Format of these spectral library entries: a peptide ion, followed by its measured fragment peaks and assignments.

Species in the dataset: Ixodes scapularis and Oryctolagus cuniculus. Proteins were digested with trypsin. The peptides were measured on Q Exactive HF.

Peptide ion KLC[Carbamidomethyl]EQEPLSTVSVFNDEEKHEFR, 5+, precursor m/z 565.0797
211.146=23 [int. PL] 240.100=14 [int. EQ-H2O] 241.083=18 258.110=12 [int. EQ] 270.146=15 290.082=15 [int. C[Carbamidomethyl]E] 298.178=14 [int. PLS] 322.190=57 [y2]
352.116=13 381.216=12 402.220=23 [b3] 418.142=15 [int. C[Carbamidomethyl]EQ] 451.233=27 [y3] 513.252=17 [b4-H2O] 531.263=21 [b4] 545.255=18 [y8(2+)]
548.290=39 549.300=19 588.293=67 [y4] 593.765=13 [y9-NH3(2+)] 602.277=41 [y9(2+)] 641.314=13 [b5-H2O] 642.299=24 [b5-NH3] 659.323=42 [b5]
667.300=15 [y10-NH3(2+)] 675.812=100 [y10(2+)] 716.390=28 [y5] 725.347=33 [y11(2+)] 760.359=18 768.863=98 [y12(2+)] 771.343=21 [b6-NH3] 788.366=73 [b6]
818.398=31 [y13(2+)] 845.432=17 [y6] 868.922=12 [y14(2+)] 912.439=55 [y15(2+)] 974.477=18 [y7] 1089.504=14 [y8] 1203.548=18 [y9] 1350.617=23 [y10]
Chance of being right: 0.99

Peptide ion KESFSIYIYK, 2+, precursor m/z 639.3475
104.072=16 110.072=14 120.082=27 [imm F] 122.082=100 127.088=4 129.103=83 [y1-H2O] 130.087=18 [y1-NH3] 136.077=37 [imm Y]
143.083=5 147.114=26 [y1] 171.078=7 175.120=10 188.104=8 201.124=6 216.099=6 235.122=9
240.136=16 [b2-H2O] 241.119=4 [b2-NH3] 244.167=6 258.146=8 [b2] 299.141=7 310.178=23 [y2] 423.263=5 [y3] 424.248=14
472.775=40 571.316=10 580.309=4 586.328=8 [y4] 597.329=11 630.838=8 [parent-NH3(2+)] 631.332=5 692.360=4 [b6]
710.432=13 786.445=5 [y6] 847.480=5 855.431=8 [b7] 944.547=19 968.508=7 [b8] 1020.548=17 [y8] 1149.588=9 [y9]
Chance of being right: 0.99

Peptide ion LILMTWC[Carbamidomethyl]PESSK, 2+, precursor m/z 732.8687
101.116=29 104.071=6 110.072=12 120.082=27 122.082=39 129.103=19 [y1-H2O] 130.087=7 [y1-NH3] 136.077=14
142.087=5 147.114=5 [y1] 169.135=7 175.120=6 199.182=56 [a2] 201.125=20 204.135=10 217.138=10
226.120=6 227.177=61 [b2] 229.119=7 241.193=15 245.133=7 255.172=5 308.093=7 321.178=6 [y3]
340.262=36 [b3] 354.277=100 362.173=6 453.346=16 467.362=48 468.365=60 547.276=26 [y5] 636.849=7
637.351=16 647.841=22 707.307=12 [y6] 893.388=8 [y7] 994.433=17 [y8] 1125.479=5 [y9] 1197.615=5 1238.561=5 [y10]
Chance of being right: 0.99

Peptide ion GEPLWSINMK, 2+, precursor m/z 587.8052
84.045=16 [imm E-H2O] 84.082=30 [imm K-NH3] 86.097=100 [imm L/I] 102.056=15 [imm E] 104.072=11 110.072=14 120.082=57 122.082=77
124.040=8 129.103=39 [y1-H2O] 130.087=20 [y1-NH3] 136.077=40 141.067=26 142.087=12 147.114=24 [y1] 159.078=39 [a2]
159.093=20 [imm W] 159.114=27 163.087=9 175.120=8 183.150=85 185.130=8 187.073=24 [b2] 187.145=16
201.125=9 211.146=36 215.141=10 288.205=18 308.091=8 392.198=9 [y3] 494.775=20 [y8(2+)] 499.293=33
510.273=9 535.821=18 592.316=31 [y5] 609.346=9 778.396=63 [y6] 891.487=15 [y7] 997.581=23 998.571=14
Chance of being right: 0.99

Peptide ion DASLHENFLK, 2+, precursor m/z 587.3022
84.045=10 [imm E-H2O] 84.082=36 [imm K-NH3] 86.097=100 [imm L/I] 101.072=9 104.071=17 110.072=31 [imm H] 120.082=24 [imm F] 122.082=93
129.103=44 [y1-H2O] 130.087=29 [y1-NH3] 136.077=53 144.064=15 147.077=6 147.114=30 [y1] 159.078=21 [a2] 165.088=21
173.130=9 175.120=10 187.073=17 [b2] 235.146=7 249.162=28 256.095=16 [b3-H2O] 260.198=9 [y2] 270.183=15
272.175=7 274.106=10 [b3] 277.156=10 308.091=29 346.039=8 364.050=13 394.211=22 [y6(2+)] 467.114=18
494.271=8 [y8(2+)] 521.312=7 [y4] 556.824=10 641.311=7 650.354=12 [y5] 775.403=8 787.417=20 [y6] 914.407=9 [b8]
Chance of being right: 0.99

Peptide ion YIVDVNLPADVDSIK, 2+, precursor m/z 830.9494
122.082=15 129.103=17 [y1-H2O] 136.077=38 [imm Y] 187.109=8 [int. VD-CO] 214.120=5 [int. VN] 215.104=8 [int. VD] 249.161=83 [a2] 277.156=50 [b2]
284.126=8 [int. PAD] 314.173=7 [int. VDV] 328.188=7 [int. IVD] 329.149=8 [int. DVN] 347.231=7 [y3] 376.225=5 [b3] 378.168=9 383.196=5 [int. PADV]
442.232=8 [int. DVNL] 445.249=5 462.260=8 [y4] 491.253=22 [b4] 498.224=13 [int. PADVD] 561.329=12 [y5] 676.354=6 [y6] 680.328=7
688.832=6 689.330=7 697.838=5 698.340=9 747.379=7 788.365=5 808.963=7 844.447=100 [y8]
871.460=12 957.533=17 [y9] 1071.576=32 [y10] 1170.646=9 [y11] 1285.670=14 [y12] 1384.740=11 [y13] 1417.643=8 1418.641=8
Chance of being right: 0.99